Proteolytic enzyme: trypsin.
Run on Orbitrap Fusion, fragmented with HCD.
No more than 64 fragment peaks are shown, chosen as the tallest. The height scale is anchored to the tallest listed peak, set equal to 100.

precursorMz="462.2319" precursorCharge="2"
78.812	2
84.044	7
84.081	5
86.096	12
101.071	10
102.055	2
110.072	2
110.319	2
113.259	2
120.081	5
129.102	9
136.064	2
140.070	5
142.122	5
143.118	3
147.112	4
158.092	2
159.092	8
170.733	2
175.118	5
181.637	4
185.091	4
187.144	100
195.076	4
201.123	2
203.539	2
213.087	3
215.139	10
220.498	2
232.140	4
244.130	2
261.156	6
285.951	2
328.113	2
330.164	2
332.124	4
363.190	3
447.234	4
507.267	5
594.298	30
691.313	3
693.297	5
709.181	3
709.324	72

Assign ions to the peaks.
84.044 → imm. Q-NH3
86.096 → imm. L/I
101.071 → imm. Q
120.081 → imm. F
158.092 → y1-NH3
175.118 → y1
187.144 → a2
215.139 → b2
232.140 → y2
330.164 → b3
507.267 → y4
594.298 → y5
691.313 → y6-H2O
709.324 → y6

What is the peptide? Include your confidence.
TIDSFQGR [98%]